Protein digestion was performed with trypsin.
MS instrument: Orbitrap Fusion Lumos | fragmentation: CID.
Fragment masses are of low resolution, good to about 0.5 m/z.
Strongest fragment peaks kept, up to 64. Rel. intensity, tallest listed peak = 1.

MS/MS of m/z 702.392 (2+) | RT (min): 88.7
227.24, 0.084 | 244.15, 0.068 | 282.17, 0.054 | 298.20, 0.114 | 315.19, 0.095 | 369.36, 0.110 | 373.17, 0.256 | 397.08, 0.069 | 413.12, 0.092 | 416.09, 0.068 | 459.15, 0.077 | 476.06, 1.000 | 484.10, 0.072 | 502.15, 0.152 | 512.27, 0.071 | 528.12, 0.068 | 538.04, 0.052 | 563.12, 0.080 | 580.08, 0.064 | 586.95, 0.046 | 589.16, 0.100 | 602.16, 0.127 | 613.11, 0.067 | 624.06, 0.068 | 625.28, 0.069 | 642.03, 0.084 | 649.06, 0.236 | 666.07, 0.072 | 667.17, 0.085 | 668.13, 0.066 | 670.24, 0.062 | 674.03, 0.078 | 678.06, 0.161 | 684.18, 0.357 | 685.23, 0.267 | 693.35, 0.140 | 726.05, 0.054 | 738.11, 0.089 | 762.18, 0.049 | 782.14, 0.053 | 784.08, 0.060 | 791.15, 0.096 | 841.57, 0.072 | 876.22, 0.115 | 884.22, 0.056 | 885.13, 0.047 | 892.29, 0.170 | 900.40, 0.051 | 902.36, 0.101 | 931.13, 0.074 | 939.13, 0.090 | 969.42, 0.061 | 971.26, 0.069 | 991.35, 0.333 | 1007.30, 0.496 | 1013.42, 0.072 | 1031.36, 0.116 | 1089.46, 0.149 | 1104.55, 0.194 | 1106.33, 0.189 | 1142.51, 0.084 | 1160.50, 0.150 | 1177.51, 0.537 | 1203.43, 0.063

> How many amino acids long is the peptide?
Peptide length = 13 residues.

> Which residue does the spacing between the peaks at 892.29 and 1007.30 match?
They sit 115.01 apart, and that matches aspartate (D) (residue mass 115.03).

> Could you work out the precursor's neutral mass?
1402.769 Da, i.e. (m/z − 1.00728) × 2.

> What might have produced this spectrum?
LIAVDTLDFTAPK [99%]

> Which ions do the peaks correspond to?
  227.24 b2+
  244.15 y2+
  298.20 b3+
  315.19 y3+
  397.08 b4+
  416.09 y4+
  484.10 a5+
  512.27 b5+
  563.12 y5+
  589.16 y11++
  613.11 b6+
  678.06 y6+
  693.35 p-H2O++
  791.15 y7+
  892.29 y8+
  1007.30 y9+
  1089.46 b10+
  1106.33 y10+
  1142.51 b11-H2O+
  1160.50 b11+
  1177.51 y11+

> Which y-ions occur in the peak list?
y2, y3, y4, y5, y6, y7, y8, y9, y10 and y11.